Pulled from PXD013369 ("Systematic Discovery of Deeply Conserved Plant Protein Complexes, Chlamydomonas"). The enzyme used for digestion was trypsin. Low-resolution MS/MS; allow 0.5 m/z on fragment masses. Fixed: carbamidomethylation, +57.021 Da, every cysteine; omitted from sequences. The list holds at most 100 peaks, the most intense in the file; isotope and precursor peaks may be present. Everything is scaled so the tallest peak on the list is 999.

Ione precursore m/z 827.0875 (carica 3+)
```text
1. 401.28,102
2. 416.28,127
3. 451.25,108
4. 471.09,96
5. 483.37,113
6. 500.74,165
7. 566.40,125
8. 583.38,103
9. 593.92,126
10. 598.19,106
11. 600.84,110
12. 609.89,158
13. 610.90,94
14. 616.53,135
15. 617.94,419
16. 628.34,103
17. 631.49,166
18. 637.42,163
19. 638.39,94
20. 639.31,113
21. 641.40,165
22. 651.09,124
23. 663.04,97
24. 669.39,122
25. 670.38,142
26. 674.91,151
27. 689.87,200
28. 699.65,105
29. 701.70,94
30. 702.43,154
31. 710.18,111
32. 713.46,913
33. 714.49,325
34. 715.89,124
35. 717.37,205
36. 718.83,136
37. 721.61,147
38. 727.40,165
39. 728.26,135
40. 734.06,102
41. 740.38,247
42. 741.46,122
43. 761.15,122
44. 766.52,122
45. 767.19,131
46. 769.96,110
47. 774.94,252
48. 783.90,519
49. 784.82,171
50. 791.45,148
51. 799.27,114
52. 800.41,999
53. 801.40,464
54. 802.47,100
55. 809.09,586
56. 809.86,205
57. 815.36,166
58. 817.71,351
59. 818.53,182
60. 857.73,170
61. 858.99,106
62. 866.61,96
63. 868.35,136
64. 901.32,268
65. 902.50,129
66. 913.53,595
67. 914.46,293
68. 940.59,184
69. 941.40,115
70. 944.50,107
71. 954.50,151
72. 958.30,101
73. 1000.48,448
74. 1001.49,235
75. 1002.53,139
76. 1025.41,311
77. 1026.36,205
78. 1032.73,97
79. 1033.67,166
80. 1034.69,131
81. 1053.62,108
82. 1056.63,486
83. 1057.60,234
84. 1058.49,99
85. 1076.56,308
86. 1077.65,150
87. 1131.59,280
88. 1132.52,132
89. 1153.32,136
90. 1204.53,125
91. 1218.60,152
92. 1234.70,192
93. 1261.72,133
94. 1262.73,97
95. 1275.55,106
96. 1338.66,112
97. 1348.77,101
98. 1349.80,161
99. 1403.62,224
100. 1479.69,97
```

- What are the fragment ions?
  - y3, 416.28
- y6, 713.46
- y7, 800.41
- y8, 913.53
- y9, 1076.56
- y11, 1261.72
- y11++, 631.49
- y12, 1348.77
- y12++, 674.91
- y13, 1479.69
- y13++, 740.38
- b5, 583.38
- b6, 670.38
- b8, 901.32
- b8++, 451.25
- b9, 1000.48
- b9++, 500.74
- b10, 1131.59
- b11, 1218.60
- b11++, 609.89
- b12, 1275.55
- b13, 1403.62
- b13++, 702.43
- b14++, 783.90
- b19++, 1032.73
- b21++ or y21-H2O++, 1153.32
- y6 isotope, 714.49
- y7 isotope, 801.40
- b8 isotope, 902.50
- y8 isotope, 914.46
- b9 isotope, 1001.49
- y9 isotope, 1077.65
- b10 isotope, 1132.52
- y11 isotope, 1262.73

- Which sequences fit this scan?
  #1 RPTEVSCAVMSGQYLSPAELKR (prob. 99%)